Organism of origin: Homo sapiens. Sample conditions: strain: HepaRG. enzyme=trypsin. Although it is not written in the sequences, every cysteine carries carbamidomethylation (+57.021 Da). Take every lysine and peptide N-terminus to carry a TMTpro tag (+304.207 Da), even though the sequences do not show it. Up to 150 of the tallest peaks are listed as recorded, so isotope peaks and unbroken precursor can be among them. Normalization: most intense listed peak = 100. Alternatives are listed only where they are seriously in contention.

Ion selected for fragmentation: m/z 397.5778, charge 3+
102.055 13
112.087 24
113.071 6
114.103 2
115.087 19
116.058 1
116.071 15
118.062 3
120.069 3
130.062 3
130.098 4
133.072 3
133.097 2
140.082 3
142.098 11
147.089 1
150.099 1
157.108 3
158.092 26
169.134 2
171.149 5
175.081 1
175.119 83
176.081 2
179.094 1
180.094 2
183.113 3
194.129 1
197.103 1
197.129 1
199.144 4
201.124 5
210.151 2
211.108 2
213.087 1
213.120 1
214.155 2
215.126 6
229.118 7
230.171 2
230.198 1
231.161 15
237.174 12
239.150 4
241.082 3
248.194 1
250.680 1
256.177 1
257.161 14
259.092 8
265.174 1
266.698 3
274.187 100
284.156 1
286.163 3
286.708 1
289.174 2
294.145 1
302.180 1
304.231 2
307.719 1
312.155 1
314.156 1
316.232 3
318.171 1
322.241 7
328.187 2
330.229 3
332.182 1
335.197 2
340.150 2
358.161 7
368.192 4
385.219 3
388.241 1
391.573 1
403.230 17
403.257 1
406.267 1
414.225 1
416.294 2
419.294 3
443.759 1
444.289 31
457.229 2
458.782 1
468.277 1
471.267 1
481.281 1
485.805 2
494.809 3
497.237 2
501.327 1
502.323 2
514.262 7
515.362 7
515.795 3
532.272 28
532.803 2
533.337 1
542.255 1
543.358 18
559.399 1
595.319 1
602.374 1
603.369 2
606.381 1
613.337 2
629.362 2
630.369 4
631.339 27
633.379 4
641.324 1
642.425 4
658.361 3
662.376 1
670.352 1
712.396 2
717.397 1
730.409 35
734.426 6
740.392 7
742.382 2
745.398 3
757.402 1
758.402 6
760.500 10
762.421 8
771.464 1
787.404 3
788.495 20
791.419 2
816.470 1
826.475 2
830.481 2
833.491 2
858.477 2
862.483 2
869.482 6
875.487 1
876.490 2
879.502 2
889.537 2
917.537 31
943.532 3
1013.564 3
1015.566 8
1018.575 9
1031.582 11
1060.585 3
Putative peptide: RVVEEVR
Certainty: very strong, 99%
Mods: only the fixed ones
Elemental formula: C45[13C]7H92N14[15N]2O15
Intensity explained: 61%
Backbone bonds with an ion: 6 of 6
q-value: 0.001
Neutral mass: 1189.712 Da
Identified fragments: 175.12 y1; 274.19 y2; 403.23 y3; 532.27 y4; 631.34 y5; 730.41 y6; 231.16 b1++; 330.23 b3++; 788.50 b4; 917.54 b5; 157.11 y1-H2O; 158.09 y1-NH3; 256.18 y2-H2O; 257.16 y2-NH3; 385.22 y3-H2O; 514.26 y4-H2O; 613.34 y5-H2O; 712.40 y6-H2O; 543.36 b2-NH3; 642.43 b3-NH3; 771.46 b4-NH3; 760.50 a4; 889.54 a5; 391.57 parent-H2O+++; 171.15 VV-CO internal; 199.14 VV internal; 201.12 VE-CO internal; 211.11 VE-H2O internal; 229.12 VE internal; 241.08 EE-H2O internal; 259.09 EE internal; 328.19 VVE internal; 340.15 VEE-H2O internal; 358.16 VEE internal; 457.23 VVEE internal; 102.06 imm E; 112.09 imm R-NH3